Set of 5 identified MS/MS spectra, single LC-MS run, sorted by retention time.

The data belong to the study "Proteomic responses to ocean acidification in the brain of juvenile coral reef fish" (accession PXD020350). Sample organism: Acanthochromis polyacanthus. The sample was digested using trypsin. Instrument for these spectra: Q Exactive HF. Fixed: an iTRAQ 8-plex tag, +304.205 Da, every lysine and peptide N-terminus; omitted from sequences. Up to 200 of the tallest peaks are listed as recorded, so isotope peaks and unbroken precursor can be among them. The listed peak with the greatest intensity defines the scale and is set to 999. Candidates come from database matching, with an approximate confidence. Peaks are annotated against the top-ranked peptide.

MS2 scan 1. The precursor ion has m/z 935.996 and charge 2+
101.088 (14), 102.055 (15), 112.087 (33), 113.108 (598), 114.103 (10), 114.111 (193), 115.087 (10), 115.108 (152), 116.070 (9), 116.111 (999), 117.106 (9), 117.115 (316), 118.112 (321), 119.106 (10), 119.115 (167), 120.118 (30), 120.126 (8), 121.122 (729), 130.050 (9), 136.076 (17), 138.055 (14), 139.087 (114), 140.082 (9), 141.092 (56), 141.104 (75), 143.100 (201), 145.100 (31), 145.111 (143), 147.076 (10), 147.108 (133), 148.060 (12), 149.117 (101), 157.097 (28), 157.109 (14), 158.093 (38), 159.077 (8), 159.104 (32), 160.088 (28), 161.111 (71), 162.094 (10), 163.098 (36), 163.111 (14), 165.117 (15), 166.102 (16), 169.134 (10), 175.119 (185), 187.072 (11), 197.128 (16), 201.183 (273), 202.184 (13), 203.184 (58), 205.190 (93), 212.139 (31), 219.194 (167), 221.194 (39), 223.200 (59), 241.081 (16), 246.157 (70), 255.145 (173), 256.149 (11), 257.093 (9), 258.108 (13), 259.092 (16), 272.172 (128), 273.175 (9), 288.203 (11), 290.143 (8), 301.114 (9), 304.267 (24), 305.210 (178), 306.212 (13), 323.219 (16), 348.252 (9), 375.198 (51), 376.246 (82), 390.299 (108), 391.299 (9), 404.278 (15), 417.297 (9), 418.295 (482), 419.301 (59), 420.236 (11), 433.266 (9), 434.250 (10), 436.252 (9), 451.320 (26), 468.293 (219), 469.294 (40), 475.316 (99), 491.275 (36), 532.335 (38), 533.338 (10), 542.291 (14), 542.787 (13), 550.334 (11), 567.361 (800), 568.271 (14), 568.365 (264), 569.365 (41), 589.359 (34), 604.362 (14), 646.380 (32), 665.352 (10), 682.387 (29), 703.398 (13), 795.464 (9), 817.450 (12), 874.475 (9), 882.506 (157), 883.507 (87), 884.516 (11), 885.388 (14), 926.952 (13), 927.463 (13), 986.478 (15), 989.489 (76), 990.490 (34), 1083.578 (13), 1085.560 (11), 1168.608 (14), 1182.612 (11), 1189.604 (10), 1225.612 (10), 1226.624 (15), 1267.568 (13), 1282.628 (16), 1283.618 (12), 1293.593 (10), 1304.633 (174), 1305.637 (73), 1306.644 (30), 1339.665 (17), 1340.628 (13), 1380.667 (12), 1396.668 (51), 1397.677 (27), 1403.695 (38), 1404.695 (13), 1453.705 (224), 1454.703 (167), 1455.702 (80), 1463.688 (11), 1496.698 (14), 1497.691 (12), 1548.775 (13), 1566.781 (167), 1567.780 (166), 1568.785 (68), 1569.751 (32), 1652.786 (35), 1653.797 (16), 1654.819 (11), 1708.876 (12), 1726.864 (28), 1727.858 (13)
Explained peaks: 175.119 is y1 +R | 272.172 is y2 +P | 468.293 is y4 +PV | 567.361 is y5 +V | 682.387 is y6 +D | 795.464 is y7 +L | 882.506 is y8 +S | 1168.608 is y12 | 1225.612 is y13 +G | 1282.628 is y14 +G | 1339.665 is y15 +G | 1396.668 is y16 +G | 1453.705 is y17 +G | 418.295 is b1 +I | 475.316 is b2 +G | 532.335 is b3 +G | 589.359 is b4 +G | 646.380 is b5 +G | 703.398 is b6 +G | 817.450 is b8 +GG | 874.475 is b9 +G | 989.489 is b10 +D | 1189.604 is b12 +SL | 1304.633 is b13 +D | 1403.695 is b14 +V | 157.109 is y1-18 | 158.093 is y1-17 | 255.145 is y2-17 | 550.334 is y5-17 | 665.352 is y6-17 | 390.299 is a1 | 169.134 is internal VP-28 | 197.128 is internal VP | 112.087 is immonium R-17 | 305.210 is cleaved tag | 113.108 is reporter ion | 114.103 is reporter ion | 114.111 is reporter ion | 115.108 is reporter ion | 116.111 is reporter ion | 117.106 is reporter ion | 117.115 is reporter ion | 118.112 is reporter ion | 119.106 is reporter ion | 119.115 is reporter ion | 120.118 is reporter ion | 121.122 is reporter ion | 256.149 is y2-17 iso1 | 273.175 is y2 iso1 | 306.212 is cleaved tag iso1 | 391.299 is a1 iso1 | 419.301 is b1 iso1 | 469.294 is y4 iso1 | 533.338 is b3 iso1 | 568.365 is y5 iso1 | 569.365 is y5 iso2 | 883.507 is y8 iso1 | 884.516 is y8 iso2 | 990.490 is b10 iso1 | 1226.624 is y13 iso1 | 1305.637 is b13 iso1 | 1306.644 is b13 iso2 | 1397.677 is y16 iso1 | 1404.695 is b14 iso1 | 1454.703 is y17 iso1 | 1455.702 is y17 iso2
Putative peptide: IGGGGGGGGDSLDVPVPR - confident

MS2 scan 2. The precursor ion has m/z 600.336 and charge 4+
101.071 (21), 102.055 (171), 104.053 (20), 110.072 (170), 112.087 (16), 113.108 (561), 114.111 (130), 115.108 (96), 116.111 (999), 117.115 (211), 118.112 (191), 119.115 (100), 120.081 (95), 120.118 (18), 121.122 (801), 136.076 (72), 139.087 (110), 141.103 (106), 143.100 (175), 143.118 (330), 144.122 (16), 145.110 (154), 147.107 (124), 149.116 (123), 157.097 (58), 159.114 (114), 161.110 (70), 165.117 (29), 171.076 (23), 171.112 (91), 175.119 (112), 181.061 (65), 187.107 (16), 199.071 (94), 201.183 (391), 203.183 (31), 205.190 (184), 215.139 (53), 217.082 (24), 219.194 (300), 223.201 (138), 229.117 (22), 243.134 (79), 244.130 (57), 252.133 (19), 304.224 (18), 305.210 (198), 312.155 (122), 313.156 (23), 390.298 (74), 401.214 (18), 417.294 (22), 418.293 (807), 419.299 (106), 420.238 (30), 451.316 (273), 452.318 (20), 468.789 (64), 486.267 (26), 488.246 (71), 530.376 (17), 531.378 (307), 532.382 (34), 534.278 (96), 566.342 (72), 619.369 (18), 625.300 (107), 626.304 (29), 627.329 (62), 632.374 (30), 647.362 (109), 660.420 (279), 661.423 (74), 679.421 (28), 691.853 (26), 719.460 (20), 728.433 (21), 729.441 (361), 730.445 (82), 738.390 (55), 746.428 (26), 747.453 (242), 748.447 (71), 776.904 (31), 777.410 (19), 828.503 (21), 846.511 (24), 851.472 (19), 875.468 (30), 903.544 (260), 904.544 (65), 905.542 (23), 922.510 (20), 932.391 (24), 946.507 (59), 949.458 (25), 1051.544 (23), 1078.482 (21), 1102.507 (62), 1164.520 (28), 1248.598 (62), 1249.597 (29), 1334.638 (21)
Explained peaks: 451.316 is y1 +K | 566.342 is y2 +D | 679.421 is y3 +L | 468.789 is y5^2 +TR | 627.329 is y8^2 +SDD | 691.853 is y9^2 +E | 776.904 is y11^2 +GI | 418.293 is b1 +I | 531.378 is b2 +L | 660.420 is b3 +E | 747.453 is b4 +S | 846.511 is b5 +V | 903.544 is b6 +G | 729.441 is b4-18 | 828.503 is b5-18 | 390.298 is a1 | 719.460 is a4 | 244.130 is internal SVG | 486.267 is internal DTRL | 102.055 is immonium E | 112.087 is immonium R-17 | 305.210 is cleaved tag | 113.108 is reporter ion | 114.111 is reporter ion | 115.108 is reporter ion | 116.111 is reporter ion | 117.115 is reporter ion | 118.112 is reporter ion | 119.115 is reporter ion | 120.118 is reporter ion | 121.122 is reporter ion | 419.299 is b1 iso1 | 452.318 is y1 iso1 | 532.382 is b2 iso1 | 661.423 is b3 iso1 | 730.445 is b4-18 iso1 | 777.410 is y11^2 iso1 | 904.544 is b6 iso1 | 905.542 is b6 iso2
Putative peptide: ILESVGIESDDTRLDK - confident

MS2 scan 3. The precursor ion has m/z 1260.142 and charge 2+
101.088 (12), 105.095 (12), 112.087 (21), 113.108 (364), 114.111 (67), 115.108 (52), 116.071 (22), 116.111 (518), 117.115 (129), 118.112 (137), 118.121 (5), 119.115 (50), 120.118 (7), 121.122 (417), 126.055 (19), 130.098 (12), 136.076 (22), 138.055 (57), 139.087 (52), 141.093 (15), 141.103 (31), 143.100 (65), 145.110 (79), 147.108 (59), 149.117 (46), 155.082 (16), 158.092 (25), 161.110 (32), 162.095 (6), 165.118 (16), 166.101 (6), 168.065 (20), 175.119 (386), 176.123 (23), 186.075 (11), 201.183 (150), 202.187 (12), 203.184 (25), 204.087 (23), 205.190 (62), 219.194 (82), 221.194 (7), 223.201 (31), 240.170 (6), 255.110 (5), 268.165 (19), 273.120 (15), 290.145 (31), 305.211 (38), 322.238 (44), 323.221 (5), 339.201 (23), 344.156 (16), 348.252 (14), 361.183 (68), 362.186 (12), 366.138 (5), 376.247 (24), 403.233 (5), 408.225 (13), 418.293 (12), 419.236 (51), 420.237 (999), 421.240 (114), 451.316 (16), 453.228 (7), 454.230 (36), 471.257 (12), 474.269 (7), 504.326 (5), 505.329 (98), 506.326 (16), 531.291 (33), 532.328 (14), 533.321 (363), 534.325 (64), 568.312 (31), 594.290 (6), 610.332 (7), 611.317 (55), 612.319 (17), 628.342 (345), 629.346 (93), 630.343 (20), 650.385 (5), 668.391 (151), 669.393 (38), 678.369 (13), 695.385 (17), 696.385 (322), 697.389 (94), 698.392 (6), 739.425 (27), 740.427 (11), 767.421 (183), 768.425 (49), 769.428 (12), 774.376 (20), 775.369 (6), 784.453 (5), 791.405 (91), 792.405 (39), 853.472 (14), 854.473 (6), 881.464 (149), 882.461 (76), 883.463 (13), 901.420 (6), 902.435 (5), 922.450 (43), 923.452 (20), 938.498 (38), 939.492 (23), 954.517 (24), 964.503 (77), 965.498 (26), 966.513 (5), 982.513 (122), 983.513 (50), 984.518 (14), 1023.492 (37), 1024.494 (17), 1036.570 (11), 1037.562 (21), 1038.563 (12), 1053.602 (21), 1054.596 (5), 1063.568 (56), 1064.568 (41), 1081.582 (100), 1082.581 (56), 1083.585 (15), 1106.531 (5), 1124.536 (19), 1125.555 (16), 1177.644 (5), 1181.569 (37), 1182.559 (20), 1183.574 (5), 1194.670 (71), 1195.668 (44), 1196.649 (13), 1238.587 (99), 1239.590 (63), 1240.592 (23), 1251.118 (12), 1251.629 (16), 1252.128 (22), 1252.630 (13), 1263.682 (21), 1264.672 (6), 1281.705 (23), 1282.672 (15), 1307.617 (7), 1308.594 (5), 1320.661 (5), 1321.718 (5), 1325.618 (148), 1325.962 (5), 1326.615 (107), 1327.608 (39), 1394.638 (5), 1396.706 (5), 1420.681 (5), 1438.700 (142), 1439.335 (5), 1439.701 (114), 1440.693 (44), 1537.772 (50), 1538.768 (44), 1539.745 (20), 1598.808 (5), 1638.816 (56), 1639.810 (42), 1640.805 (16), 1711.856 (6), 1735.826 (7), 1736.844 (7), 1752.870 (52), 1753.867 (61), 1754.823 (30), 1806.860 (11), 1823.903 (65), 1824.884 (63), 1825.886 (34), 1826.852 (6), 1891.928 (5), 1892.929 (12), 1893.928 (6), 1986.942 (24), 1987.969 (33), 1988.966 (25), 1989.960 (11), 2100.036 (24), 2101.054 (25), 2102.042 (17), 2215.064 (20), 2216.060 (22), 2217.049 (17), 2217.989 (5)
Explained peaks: 175.119 is y1 +R | 290.145 is y2 +D | 361.183 is y3 +A | 474.269 is y4 +I | 531.291 is y5 +G | 628.342 is y6 +P | 791.405 is y7 +Y | 922.450 is y8 +M | 1023.492 is y9 +T | 1124.536 is y10 +T | 1181.569 is y11 +G | 1238.587 is y12 +G | 1325.618 is y13 +S | 1438.700 is y14 +L | 1537.772 is y15 +V | 1638.816 is y16 +T | 1752.870 is y17 +N | 1823.903 is y18 +A | 1986.942 is y19 +Y | 2100.036 is y20 +L | 420.237 is b1 +D | 533.321 is b2 +L | 696.385 is b3 +Y | 767.421 is b4 +A | 881.464 is b5 +N | 982.513 is b6 +T | 1081.582 is b7 +V | 1194.670 is b8 +L | 1281.705 is b9 +S | 1891.928 is b15 | 158.092 is y1-17 | 273.120 is y2-17 | 344.156 is y3-17 | 610.332 is y6-18 | 611.317 is y6-17 | 774.376 is y7-17 | 1106.531 is y10-18 | 1307.617 is y13-18 | 1308.594 is y13-17 | 1420.681 is y14-18 | 1735.826 is y17-17 | 1806.860 is y18-17 | 678.369 is b3-18 | 964.503 is b6-18 | 1063.568 is b7-18 | 1177.644 is b8-17 | 1263.682 is b9-18 | 1321.718 is b10-17 | 1711.856 is b14-17 | 505.329 is a2 | 668.391 is a3 | 739.425 is a4 | 853.472 is a5 | 954.517 is a6 | 1251.118 is precursor-18^2 | 155.082 is internal PG | 268.165 is internal PGI | 339.201 is internal PGIA | 454.230 is internal PGIAD | 112.087 is immonium R-17 | 136.076 is immonium Y | 305.211 is cleaved tag | 113.108 is reporter ion | 114.111 is reporter ion | 115.108 is reporter ion | 116.111 is reporter ion | 117.115 is reporter ion | 118.112 is reporter ion | 118.121 is reporter ion | 119.115 is reporter ion | 120.118 is reporter ion | 121.122 is reporter ion | 176.123 is y1 iso1 | 362.186 is y3 iso1 | 421.240 is b1 iso1 | 534.325 is b2 iso1 | 612.319 is y6-17 iso1 | 629.346 is y6 iso1 | 669.393 is a3 iso1 | 697.389 is b3 iso1 | 698.392 is b3 iso2 | 740.427 is a4 iso1 | 768.425 is b4 iso1 | 769.428 is b4 iso2 | 792.405 is y7 iso1 | 854.473 is a5 iso1 | 882.461 is b5 iso1 | 883.463 is b5 iso2 | 923.452 is y8 iso1 | 983.513 is b6 iso1 | 984.518 is b6 iso2 | 1024.494 is y9 iso1 | 1064.568 is b7-18 iso1 | 1082.581 is b7 iso1 | 1083.585 is b7 iso2 | 1195.668 is b8 iso1 | 1239.590 is y12 iso1 | 1240.592 is y12 iso2 | 1251.629 is precursor-18^2 iso1 | 1252.128 is precursor-18^2 iso2 | 1252.630 is precursor-18^2 iso3 | 1326.615 is y13 iso1 | 1327.608 is y13 iso2 | 1439.701 is y14 iso1 | 1440.693 is y14 iso2 | 1538.768 is y15 iso1 | 1639.810 is y16 iso1 | 1640.805 is y16 iso2 | 1736.844 is y17-17 iso1 | 1753.867 is y17 iso1 | 1892.929 is b15 iso1 | 1893.928 is b15 iso2 | 2101.054 is y20 iso1 | 2102.042 is y20 iso2
Putative peptide: DLYANTVLSGGTTMYPGIADR - confident

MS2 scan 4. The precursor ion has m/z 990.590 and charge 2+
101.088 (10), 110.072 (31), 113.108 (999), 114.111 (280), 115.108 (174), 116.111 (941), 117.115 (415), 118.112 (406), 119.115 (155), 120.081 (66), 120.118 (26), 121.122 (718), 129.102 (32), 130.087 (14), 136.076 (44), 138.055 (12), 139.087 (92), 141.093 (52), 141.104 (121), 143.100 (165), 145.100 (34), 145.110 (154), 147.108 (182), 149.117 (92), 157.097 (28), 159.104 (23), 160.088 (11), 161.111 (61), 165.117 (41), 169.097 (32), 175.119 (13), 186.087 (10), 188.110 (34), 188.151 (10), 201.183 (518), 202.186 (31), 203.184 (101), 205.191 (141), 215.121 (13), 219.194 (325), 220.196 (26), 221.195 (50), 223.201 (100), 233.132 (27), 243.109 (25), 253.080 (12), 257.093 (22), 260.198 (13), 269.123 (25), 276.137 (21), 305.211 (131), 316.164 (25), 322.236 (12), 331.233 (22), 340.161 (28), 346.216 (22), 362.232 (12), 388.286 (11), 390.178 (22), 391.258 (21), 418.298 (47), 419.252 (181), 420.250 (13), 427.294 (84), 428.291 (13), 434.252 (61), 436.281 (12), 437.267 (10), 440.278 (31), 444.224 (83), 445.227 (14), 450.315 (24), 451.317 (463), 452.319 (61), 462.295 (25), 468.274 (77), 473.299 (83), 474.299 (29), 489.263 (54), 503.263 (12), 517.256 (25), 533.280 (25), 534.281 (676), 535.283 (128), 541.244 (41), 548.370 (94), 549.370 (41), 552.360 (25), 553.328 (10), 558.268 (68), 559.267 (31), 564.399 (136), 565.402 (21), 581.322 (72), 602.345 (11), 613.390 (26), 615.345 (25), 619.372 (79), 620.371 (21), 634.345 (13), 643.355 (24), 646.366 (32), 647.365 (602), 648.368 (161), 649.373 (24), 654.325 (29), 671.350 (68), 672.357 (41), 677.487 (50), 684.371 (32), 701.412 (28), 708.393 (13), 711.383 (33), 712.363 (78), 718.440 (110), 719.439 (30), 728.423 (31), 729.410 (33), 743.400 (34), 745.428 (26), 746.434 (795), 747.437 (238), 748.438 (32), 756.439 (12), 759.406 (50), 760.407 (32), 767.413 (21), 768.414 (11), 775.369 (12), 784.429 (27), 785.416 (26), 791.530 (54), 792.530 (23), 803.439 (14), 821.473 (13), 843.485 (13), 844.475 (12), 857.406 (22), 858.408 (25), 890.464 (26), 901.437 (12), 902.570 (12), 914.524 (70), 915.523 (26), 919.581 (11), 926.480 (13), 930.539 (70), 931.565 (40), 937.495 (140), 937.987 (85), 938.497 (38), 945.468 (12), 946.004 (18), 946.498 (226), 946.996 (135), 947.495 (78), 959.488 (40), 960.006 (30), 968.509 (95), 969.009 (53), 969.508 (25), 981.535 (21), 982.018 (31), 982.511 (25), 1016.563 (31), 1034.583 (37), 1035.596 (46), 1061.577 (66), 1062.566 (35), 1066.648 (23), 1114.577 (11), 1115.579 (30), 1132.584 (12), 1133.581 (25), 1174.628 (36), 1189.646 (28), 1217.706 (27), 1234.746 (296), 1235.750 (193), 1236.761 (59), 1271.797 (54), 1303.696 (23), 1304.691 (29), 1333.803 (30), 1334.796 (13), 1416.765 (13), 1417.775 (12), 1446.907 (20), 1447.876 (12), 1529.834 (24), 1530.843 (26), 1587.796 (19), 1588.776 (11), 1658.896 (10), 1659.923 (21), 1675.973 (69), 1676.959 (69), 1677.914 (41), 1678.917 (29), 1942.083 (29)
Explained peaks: 451.317 is y1 +K | 564.399 is y2 +L | 677.487 is y3 +L | 791.530 is y4 +N | 919.581 is y5 +Q | 1066.648 is y6 +F | 1234.746 is y8 +PA | 1333.803 is y9 +V | 1446.907 is y10 +L | 419.252 is b1 +N | 534.281 is b2 +D | 647.365 is b3 +L | 746.434 is b4 +V | 843.485 is b5 +P | 914.524 is b6 +A | 1061.577 is b7 +F | 1189.646 is b8 +Q | 1303.696 is b9 +N | 1416.765 is b10 +L | 1529.834 is b11 +L | 902.570 is y5-17 | 1217.706 is y8-17 | 517.256 is b2-17 | 728.423 is b4-18 | 729.410 is b4-17 | 391.258 is a1 | 619.372 is a3 | 718.440 is a4 | 169.097 is internal PA | 243.109 is internal QN | 316.164 is internal PAF | 390.178 is internal FQN | 444.224 is internal PAFQ | 503.263 is internal FQNL | 558.268 is internal PAFQN | 671.350 is internal PAFQNL | 305.211 is cleaved tag | 113.108 is reporter ion | 114.111 is reporter ion | 115.108 is reporter ion | 116.111 is reporter ion | 117.115 is reporter ion | 118.112 is reporter ion | 119.115 is reporter ion | 120.118 is reporter ion | 121.122 is reporter ion | 445.227 is internal PAFQ iso1 | 452.319 is y1 iso1 | 535.283 is b2 iso1 | 559.267 is internal PAFQN iso1 | 565.402 is y2 iso1 | 620.371 is a3 iso1 | 648.368 is b3 iso1 | 649.373 is b3 iso2 | 672.357 is internal PAFQNL iso1 | 719.439 is a4 iso1 | 747.437 is b4 iso1 | 748.438 is b4 iso2 | 792.530 is y4 iso1 | 915.523 is b6 iso1 | 1235.750 is y8 iso1 | 1236.761 is y8 iso2 | 1304.691 is b9 iso1 | 1334.796 is y9 iso1 | 1417.775 is b10 iso1 | 1530.843 is b11 iso1
Putative peptide: NDLVPAFQNLLK - confident

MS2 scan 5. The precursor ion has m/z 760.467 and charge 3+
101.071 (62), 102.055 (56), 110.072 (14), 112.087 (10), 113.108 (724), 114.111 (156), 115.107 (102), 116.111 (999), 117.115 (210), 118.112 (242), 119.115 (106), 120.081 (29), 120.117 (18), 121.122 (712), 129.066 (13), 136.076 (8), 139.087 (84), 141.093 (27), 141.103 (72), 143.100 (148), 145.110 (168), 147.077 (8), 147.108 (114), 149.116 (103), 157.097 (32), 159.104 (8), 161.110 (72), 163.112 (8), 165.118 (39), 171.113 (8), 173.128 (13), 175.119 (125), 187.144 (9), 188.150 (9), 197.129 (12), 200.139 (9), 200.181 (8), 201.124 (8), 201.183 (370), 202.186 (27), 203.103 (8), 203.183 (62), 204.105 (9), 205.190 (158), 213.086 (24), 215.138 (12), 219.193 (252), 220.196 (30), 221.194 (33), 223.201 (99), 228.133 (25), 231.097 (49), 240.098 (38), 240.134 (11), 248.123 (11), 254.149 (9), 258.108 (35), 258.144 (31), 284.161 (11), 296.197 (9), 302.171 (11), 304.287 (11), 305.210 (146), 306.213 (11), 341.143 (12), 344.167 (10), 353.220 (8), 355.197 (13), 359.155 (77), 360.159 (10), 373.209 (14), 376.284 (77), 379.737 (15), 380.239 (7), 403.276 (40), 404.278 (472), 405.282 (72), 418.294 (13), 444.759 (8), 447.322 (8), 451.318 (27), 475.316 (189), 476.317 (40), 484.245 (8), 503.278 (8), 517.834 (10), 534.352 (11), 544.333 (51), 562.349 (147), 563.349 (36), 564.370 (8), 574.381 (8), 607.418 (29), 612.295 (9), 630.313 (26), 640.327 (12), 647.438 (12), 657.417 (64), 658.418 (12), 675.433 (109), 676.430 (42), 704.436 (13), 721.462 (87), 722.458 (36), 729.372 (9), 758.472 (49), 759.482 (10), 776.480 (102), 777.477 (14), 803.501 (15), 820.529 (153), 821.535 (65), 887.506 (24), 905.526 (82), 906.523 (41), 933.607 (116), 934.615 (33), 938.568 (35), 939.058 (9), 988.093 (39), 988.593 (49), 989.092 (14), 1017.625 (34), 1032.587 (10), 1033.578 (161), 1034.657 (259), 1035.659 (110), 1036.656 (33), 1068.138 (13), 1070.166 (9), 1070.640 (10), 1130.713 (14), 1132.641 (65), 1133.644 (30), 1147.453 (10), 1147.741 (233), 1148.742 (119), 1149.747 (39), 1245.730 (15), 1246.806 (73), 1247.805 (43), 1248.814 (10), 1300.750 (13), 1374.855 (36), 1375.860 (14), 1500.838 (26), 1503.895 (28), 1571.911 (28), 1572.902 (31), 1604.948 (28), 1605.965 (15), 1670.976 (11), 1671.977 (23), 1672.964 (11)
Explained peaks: 175.119 is y1 +R | 607.418 is y2 +K | 721.462 is y3 +N | 820.529 is y4 +V | 933.607 is y5 +L | 1034.657 is y6 +T | 517.834 is y6^2 | 1147.741 is y7 +L | 574.381 is y7^2 | 1246.806 is y8 +V | 1374.855 is y9 +Q | 1503.895 is y10 +E | 1604.948 is y11 +T | 938.568 is y14^2 +ASI | 404.278 is b1 +V | 475.316 is b2 +A | 562.349 is b3 +S | 675.433 is b4 +I | 776.480 is b5 +T | 905.526 is b6 +E | 1033.578 is b7 +Q | 1132.641 is b8 +V | 1245.730 is b9 +L | 704.436 is y3-17 | 803.501 is y4-17 | 1017.625 is y6-17 | 1130.713 is y7-17 | 544.333 is b3-18 | 657.417 is b4-18 | 758.472 is b5-18 | 887.506 is b6-18 | 376.284 is a1 | 447.322 is a2 | 534.352 is a3 | 647.438 is a4 | 173.128 is internal SI-28 | 187.144 is internal IT-28 | 197.129 is internal IT-18 | 200.139 is internal QV-28 | 201.124 is internal SI | 203.103 is internal TE-28 | 213.086 is internal TE-18 | 215.138 is internal IT | 228.133 is internal QV | 231.097 is internal TE | 240.098 is internal EQ-18 | 258.108 is internal EQ | 284.161 is internal SIT-18 | 302.171 is internal SIT | 341.143 is internal TEQ-18 | 359.155 is internal TEQ | 373.209 is internal ASIT | 101.071 is immonium Q | 102.055 is immonium E | 112.087 is immonium R-17 | 305.210 is cleaved tag | 113.108 is reporter ion | 114.111 is reporter ion | 115.107 is reporter ion | 116.111 is reporter ion | 117.115 is reporter ion | 118.112 is reporter ion | 119.115 is reporter ion | 120.117 is reporter ion | 121.122 is reporter ion | 306.213 is cleaved tag iso1 | 360.159 is internal TEQ iso1 | 405.282 is b1 iso1 | 476.317 is b2 iso1 | 563.349 is b3 iso1 | 658.418 is b4-18 iso1 | 759.482 is b5-18 iso1 | 777.477 is b5 iso1 | 821.535 is y4 iso1 | 906.523 is b6 iso1 | 934.615 is y5 iso1 | 1035.659 is y6 iso1 | 1036.656 is y6 iso2 | 1133.644 is b8 iso1 | 1148.742 is y7 iso1 | 1149.747 is y7 iso2 | 1247.805 is y8 iso1 | 1248.814 is y8 iso2 | 1375.860 is y9 iso1 | 1605.965 is y11 iso1
Putative peptide: VASITEQVLTLVNKR - confident